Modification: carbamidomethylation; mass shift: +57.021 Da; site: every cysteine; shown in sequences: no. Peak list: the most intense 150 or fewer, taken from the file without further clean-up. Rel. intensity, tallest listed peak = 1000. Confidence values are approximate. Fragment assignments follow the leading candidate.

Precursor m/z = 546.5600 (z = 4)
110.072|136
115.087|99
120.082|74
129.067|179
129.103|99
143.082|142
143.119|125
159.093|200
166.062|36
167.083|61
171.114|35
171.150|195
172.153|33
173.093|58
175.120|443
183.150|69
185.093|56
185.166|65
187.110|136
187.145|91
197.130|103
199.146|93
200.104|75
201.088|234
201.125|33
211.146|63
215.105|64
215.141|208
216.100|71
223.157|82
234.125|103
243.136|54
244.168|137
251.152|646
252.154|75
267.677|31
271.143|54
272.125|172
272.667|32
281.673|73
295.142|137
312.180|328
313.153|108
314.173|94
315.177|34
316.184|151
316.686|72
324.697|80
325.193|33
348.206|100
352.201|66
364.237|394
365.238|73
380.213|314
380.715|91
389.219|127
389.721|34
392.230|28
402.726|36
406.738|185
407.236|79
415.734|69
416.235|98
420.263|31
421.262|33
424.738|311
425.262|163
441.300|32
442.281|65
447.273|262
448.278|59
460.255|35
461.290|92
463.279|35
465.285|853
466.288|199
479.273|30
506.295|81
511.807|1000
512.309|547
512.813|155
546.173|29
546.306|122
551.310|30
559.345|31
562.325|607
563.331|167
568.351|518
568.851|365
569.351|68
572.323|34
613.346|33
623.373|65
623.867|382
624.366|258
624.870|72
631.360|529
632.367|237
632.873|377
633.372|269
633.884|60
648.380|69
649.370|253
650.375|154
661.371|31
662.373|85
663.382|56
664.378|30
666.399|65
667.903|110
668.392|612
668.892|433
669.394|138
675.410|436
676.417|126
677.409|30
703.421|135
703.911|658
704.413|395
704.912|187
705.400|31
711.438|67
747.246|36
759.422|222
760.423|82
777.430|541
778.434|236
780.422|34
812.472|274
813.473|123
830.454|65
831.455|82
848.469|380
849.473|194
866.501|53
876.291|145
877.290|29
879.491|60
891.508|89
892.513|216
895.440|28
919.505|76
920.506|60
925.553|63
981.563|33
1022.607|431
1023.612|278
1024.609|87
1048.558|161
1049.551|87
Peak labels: 175.120: y1 +R, 312.180: y2 +H, 425.262: y3 +L, 562.325: y4 +H, 675.410: y5 +L, 812.472: y6 +H, 406.738: y6++, 925.553: y7 +L, 463.279: y7++, 1022.607: y8 +P, 511.807: y8++, 568.351: y9++ +L, 632.873: y10++ +Q[Deamidated], 668.392: y11++ +A, 703.911: y12++ +A, 251.152: b2 +LH, 364.237: b3 +L, 465.285: b4 +T, 281.673: b5++ +P, 649.370: b6 +S, 325.193: b6++, 777.430: b7 +Q, 389.219: b7++, 848.469: b8 +A, 424.738: b8++, 919.505: b9 +A, 460.255: b9++, 1048.558: b10 +Q[Deamidated], 447.273: b4-H2O, 272.667: b5-H2O++, 631.360: b6-H2O, 316.184: b6-H2O++, 759.422: b7-H2O, 380.213: b7-H2O++, 830.454: b8-H2O, 415.734: b8-H2O++, 223.157: a2, 891.508: a9, 115.087: int. AA-CO, 143.082: int. AA, 167.083: int. PS-H2O, 173.093: int. AQ[Deamidated]-CO, 183.150: int. LP-CO, 185.093: int. PS, 187.145: int. LT-CO, 197.130: int. LT-H2O, 200.104: int. QA, 201.088: int. AQ[Deamidated], 211.146: int. LP, 215.141: int. LT, 216.100: int. SQ, 243.136: int. Q[Deamidated]L, 271.143: int. QAA, 272.125: int. AAQ[Deamidated], 295.142: int. PSQ-H2O, 313.153: int. PSQ, 314.173: int. AQ[Deamidated]L, 348.206: int. PLH, 352.201: int. HLT, 461.290: int. LPLH, 711.438: int. PLHLHL, 110.072: imm(H), 252.154: b2 13C, 315.177: int. AQ[Deamidated]L 13C, 316.686: b6-H2O++ 13C, 365.238: b3 13C, 380.715: b7-H2O++ 13C, 389.721: b7++ 13C, 407.236: y6++ 13C, 448.278: b4-H2O 13C, 466.288: b4 13C, 512.309: y8++ 13C, 512.813: y8++ 13C2, 563.331: y4 13C, 568.851: y9++ 13C, 569.351: y9++ 13C2, 632.367: b6-H2O 13C, 633.372: y10++ 13C, 650.375: b6 13C, 668.892: y11++ 13C, 669.394: y11++ 13C2, 676.417: y5 13C, 704.413: y12++ 13C, 704.912: y12++ 13C2, 760.423: b7-H2O 13C, 778.434: b7 13C, 813.473: y6 13C, 849.473: b8 13C, 920.506: b9 13C, 1023.612: y8 13C, 1024.609: y8 13C2
Proposed peptide: LHLTPSQAAQ[Deamidated]LPLHLHLHR
Posterior probability: 0.90
Modified residues: deamidation on Q10
Elemental formula: C99H159N31O25
Error: -0.7 ppm
Share of listed intensity explained: 80%
Cleavages seen: 17 of 18
Protein's organism: Homo sapiens
Stretches of unproven order: L1-H2

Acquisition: Sampled organism(s): Homo sapiens. Digestion: trypsin. Fragmentation by HCD.